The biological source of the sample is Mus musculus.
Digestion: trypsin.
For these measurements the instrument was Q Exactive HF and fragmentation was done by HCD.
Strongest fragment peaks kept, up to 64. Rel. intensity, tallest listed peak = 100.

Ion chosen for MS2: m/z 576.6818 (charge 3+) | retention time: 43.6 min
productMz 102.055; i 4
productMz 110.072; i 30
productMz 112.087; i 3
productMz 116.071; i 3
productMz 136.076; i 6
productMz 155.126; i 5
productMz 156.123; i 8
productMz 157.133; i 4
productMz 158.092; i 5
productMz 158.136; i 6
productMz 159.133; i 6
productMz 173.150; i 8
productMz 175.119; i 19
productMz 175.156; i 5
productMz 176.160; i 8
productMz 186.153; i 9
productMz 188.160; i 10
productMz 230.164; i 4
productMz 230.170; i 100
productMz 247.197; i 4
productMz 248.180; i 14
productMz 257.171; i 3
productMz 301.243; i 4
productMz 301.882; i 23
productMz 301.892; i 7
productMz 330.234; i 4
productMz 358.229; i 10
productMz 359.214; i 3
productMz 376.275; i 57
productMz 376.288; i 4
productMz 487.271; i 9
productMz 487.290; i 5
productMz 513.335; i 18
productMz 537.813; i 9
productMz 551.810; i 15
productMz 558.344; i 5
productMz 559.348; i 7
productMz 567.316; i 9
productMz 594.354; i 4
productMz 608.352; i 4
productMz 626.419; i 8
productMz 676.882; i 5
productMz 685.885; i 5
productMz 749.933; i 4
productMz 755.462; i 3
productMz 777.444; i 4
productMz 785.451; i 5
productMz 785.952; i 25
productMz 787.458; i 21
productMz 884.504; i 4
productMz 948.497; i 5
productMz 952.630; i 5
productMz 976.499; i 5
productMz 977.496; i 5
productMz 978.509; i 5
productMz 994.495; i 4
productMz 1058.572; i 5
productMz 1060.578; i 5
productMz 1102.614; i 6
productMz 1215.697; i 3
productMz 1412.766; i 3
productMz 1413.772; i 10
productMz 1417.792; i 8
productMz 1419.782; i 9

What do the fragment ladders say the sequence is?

Since the precursor at m/z 576.6818 has charge 3+, its neutral mass is 1727.024 Da.

Beginning at water plus a proton (19.018), read the y ions from the C-terminus:
y1 376.275: +357.257 = K(+229.16)
y2 513.335: +137.060 = H
y3 626.419: +113.084 = L/I
y4 755.462: +129.043 = E
y5 884.504: +129.042 = E
Subtracting the last y ion from MH+: 843.53 = unidentified residues

b series | from N-terminus | start H+ (1.007):
b1 358.229: +357.222 = Q with the terminal +229.16
b2 487.271: +129.042 = E
b? 1102.614: +615.343 = unidentified residues
b? 1215.697: +113.083 = L/I
Whole peptide (MH+, less water) minus the last b ion: 494.32 = a gap that could be H + K(+229.16)

From b 487.271, y 884.504 and the neutral mass: 357.26 = K(+229.16)

Sequence matched: (tmt)-QEK(tmt)EELHK(tmt) (theoretical mass 1727.019 Da). The mass differences alone cannot distinguish L from I.

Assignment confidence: very likely
Peak annotations: 376.275 (y1+), 513.335 (y2+), 257.171 (y2++), 626.419 (y3+), 755.462 (y4+), 884.504 (y5+), 358.229 (b1+), 487.271 (b2+), 487.290 (b4++), 1102.614 (b5+), 551.810 (b5++), 1215.697 (b6+), 608.352 (b6++), 676.882 (b7++), 330.234 (a1+), 102.055 (imm(E)), 110.072 (imm(H)), 230.170 (tag ion)